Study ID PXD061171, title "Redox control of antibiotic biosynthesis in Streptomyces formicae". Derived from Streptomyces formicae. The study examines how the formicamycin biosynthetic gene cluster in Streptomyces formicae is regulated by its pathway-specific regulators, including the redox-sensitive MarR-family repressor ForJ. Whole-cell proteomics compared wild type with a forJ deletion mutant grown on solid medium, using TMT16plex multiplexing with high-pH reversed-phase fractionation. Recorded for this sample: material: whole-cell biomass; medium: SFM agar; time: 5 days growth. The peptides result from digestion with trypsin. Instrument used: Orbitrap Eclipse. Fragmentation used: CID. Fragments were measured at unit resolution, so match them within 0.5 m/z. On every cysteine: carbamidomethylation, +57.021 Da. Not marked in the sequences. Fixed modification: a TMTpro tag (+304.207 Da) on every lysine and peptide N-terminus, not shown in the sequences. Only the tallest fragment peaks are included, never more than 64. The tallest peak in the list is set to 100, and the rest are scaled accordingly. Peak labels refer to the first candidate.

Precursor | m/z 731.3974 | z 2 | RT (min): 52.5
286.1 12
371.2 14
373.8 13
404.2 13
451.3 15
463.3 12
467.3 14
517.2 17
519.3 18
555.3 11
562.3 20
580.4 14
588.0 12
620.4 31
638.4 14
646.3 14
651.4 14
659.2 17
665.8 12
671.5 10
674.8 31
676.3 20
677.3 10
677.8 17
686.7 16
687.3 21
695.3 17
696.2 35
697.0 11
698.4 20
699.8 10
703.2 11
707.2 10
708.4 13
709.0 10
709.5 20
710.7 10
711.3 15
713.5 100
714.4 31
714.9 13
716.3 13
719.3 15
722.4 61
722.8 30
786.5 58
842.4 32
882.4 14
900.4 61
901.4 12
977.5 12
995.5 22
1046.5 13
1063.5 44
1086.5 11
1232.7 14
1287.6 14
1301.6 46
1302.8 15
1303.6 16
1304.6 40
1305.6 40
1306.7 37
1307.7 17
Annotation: {"371.2": "y3", "555.3": "y5", "842.4": "y8", "1086.5": "y10", "620.4": "b3", "1287.6": "b10", "467.3": "y4-NH3", "659.2": "b4-H2O", "722.4": "p-H2O^2"}
Match: AEDGTEALPVR
How sure: high, 90%
PTMs: only the fixed ones
Monoisotopic mass: 1460.7796 Da
Matched intensity: 15%
Bonds covered: 5 of 10
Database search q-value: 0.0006
From protein: Long-chain-fatty-acid--CoA ligase (KY5_6449, A0A291QIV8)
Location: 392-402